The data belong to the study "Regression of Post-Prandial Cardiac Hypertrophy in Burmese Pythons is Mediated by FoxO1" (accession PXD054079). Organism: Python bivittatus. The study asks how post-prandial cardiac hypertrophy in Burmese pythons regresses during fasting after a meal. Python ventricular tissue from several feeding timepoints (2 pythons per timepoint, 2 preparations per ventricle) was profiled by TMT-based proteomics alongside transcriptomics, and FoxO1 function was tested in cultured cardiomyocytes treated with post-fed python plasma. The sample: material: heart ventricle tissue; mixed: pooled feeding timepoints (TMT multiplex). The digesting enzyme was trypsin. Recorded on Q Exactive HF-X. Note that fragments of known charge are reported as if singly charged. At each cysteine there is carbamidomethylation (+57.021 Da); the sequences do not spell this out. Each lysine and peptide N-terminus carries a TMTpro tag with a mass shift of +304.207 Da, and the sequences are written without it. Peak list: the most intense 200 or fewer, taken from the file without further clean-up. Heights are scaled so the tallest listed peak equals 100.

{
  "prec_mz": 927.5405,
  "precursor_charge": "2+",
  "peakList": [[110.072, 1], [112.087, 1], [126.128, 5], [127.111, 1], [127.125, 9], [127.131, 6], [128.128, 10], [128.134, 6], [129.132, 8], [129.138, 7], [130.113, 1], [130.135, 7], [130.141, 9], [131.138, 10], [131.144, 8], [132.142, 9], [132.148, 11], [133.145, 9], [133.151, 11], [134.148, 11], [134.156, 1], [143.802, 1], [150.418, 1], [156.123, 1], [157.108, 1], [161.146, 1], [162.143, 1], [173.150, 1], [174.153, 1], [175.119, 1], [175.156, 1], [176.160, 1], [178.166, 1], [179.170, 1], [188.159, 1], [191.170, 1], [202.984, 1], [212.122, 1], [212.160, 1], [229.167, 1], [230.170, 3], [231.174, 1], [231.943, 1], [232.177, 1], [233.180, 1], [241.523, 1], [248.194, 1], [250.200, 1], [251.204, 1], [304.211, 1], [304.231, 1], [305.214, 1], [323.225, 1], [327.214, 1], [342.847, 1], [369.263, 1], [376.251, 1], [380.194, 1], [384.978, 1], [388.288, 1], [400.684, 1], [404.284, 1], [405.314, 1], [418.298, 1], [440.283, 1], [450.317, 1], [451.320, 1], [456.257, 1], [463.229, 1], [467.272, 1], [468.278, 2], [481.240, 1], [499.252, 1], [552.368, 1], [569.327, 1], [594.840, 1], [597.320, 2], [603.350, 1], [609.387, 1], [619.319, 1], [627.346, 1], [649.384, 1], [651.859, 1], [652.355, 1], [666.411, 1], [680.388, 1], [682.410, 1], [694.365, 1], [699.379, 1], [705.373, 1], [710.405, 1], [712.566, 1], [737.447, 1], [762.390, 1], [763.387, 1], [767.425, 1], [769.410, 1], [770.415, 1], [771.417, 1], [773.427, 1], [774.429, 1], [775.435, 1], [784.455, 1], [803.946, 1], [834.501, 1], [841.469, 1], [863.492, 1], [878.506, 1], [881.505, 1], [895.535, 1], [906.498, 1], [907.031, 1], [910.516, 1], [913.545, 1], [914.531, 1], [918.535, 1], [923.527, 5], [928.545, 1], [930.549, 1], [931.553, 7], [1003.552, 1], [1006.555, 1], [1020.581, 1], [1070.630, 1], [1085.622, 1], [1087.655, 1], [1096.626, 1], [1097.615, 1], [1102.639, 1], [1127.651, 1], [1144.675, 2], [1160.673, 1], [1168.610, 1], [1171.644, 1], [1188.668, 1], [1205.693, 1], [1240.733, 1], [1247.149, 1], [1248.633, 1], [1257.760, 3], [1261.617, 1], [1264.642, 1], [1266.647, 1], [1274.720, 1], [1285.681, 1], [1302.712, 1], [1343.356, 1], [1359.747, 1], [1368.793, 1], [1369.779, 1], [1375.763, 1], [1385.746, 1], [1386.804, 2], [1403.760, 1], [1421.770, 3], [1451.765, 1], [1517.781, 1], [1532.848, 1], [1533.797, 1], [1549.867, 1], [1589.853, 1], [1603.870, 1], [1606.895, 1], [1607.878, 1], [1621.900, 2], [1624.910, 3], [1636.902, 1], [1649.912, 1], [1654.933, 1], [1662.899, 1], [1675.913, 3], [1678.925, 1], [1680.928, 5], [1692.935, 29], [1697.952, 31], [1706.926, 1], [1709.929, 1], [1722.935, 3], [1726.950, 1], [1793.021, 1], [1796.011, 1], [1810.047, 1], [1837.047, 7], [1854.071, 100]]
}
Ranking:
  YELGRPPANTK (0.90)
Modified residues: only the fixed ones
Chemical formula: C71[13C]14H138N18[15N]4O23
Calculated monoisotopic mass: 1853.0656 Da
Backbone bonds with an ion: 10 of 10
From protein: 40S ribosomal protein S8 (RPS8, A0A9F2N187)
Taxon: Python bivittatus
Residues the ladder does not order: none
Peak identities: 1854.07 precursor+, 133.15 reporter ion, 132.15 reporter ion, 134.15 reporter ion, 131.14 reporter ion, 128.13 reporter ion, 127.13 reporter ion, 133.15 reporter ion, 130.14 reporter ion, 132.14 reporter ion, 131.14 reporter ion, 129.13 reporter ion, 130.14 reporter ion, 931.55 y6+, 129.14 reporter ion, 127.13 reporter ion, 128.13 reporter ion, 126.13 reporter ion, 923.53 b5+, 1257.76 y9+, 597.32 b2+, 468.28 b1+, 1386.80 y10+, 1144.68 y8+, 305.21 cleaved tag, 906.50 b5-NH3+, 451.32 y1+, 918.54 precursor-H2O++, 1403.76 b10+, 710.41 b3+, 1375.76 a10+, 895.54 a5+, 552.37 y2+, 834.50 y5+, 1302.71 b9+, 440.28 a1+, 666.41 y3+, 767.43 b4+, 1087.66 y7+, 1127.65 y8-NH3+, 913.55 y6-H2O+, 1188.67 b8+, 569.33 a2+, 651.86 b9++, 737.45 y4+, 682.41 a3+, 914.53 y6-NH3+, 649.38 y3-NH3+, 1160.67 a8+, 1369.78 y10-NH3+, 1240.73 y9-NH3+, 1070.63 y7-NH3+, 1274.72 a9+, 1285.68 b9-NH3+, 1003.55 b6-NH3+, 1368.79 y10-H2O+, 594.84 b8++, 112.09 imm. R-NH3, 1171.64 b8-NH3+, 1385.75 b10-H2O+, 1020.58 b6+, 134.16 reporter ion